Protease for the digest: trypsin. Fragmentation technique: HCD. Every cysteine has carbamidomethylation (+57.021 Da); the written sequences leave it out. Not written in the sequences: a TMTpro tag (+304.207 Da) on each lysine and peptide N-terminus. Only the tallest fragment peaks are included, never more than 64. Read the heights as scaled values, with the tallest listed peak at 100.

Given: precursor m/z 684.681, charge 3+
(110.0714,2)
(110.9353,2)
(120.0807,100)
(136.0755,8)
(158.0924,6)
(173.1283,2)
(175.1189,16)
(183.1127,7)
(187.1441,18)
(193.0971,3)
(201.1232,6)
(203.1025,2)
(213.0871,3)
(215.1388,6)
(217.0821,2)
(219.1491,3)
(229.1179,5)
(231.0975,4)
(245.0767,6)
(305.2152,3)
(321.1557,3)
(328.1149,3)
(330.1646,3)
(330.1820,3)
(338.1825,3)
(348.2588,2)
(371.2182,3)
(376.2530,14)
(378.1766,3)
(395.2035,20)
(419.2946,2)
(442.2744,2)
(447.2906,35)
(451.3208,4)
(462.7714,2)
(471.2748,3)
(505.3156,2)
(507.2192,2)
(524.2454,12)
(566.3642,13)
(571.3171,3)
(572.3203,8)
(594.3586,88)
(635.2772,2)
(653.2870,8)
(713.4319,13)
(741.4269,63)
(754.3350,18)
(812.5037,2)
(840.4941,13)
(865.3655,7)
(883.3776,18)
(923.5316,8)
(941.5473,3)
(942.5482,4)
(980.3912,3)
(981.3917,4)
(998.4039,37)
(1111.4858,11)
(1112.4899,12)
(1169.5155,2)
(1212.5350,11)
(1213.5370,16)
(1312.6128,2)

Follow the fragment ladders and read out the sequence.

Neutral mass 2051.021 Da (precursor m/z 684.681, 3+).

The y ions, taken from the C-terminus, build up from water plus a proton (19.018):
y1 175.1189: +156.1011 = R
y2 338.1825: +163.0636 = Y
y3 395.2035: +57.0210 = G
y4 524.2454: +129.0419 = E
y5 653.2870: +129.0416 = E
y6 754.3350: +101.0480 = T
y7 883.3776: +129.0426 = E
y8 998.4039: +115.0263 = D
y9 1111.4858: +113.0819 = L/I
y10 1212.5350: +101.0492 = T
Step from the last y ion to MH+: 839.49 = residues not identified by this step

b series from the N-terminal end, starting value H+ (1.007):
b1 376.2530: +375.2457 = A with the terminal +304.21
b2 447.2906: +71.0376 = A
b3 594.3586: +147.0680 = F
b4 741.4269: +147.0683 = F
b5 840.4941: +99.0672 = V
b6 941.5473: +101.0532 = T

Assigned peptide AAFFVTLDETEEGYR, theoretical mass 2051.017 Da. Note that the steps do not separate L from I.

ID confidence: 99%
What each peak is: 120.0807: immonium F | 136.0755: immonium Y | 158.0924: y1-NH3+ | 173.1283: internal-VT-CO | 175.1189: y1+ | 183.1127: internal-VT-H2O | 187.1441: internal-TL-CO | 201.1232: internal-VT | 203.1025: internal-ET-CO | 213.0871: internal-ET-H2O | 215.1388: internal-TL | 217.0821: internal-DE-CO | 229.1179: internal-LD | 231.0975: internal-ET | 245.0767: internal-DE | 305.2152: intact tag | 321.1557: y2-NH3+ | 330.1646: internal-TLD | 338.1825: y2+ | 348.2588: a1+ | 376.2530: b1+ | 378.1766: y3-NH3+ | 395.2035: y3+ | 419.2946: a2+ | 447.2906: b2+ | 507.2192: y4-NH3+ | 524.2454: y4+ | 566.3642: a3+ | 594.3586: b3+ | 635.2772: y5-H2O+ | 653.2870: y5+ | 713.4319: a4+ | 741.4269: b4+ | 754.3350: y6+ | 812.5037: a5+ | 840.4941: b5+ | 865.3655: y7-H2O+ | 883.3776: y7+ | 923.5316: b6-H2O+ | 941.5473: b6+ | 980.3912: y8-H2O+ | 998.4039: y8+ | 1111.4858: y9+ | 1112.4899: y9+ isotope | 1212.5350: y10+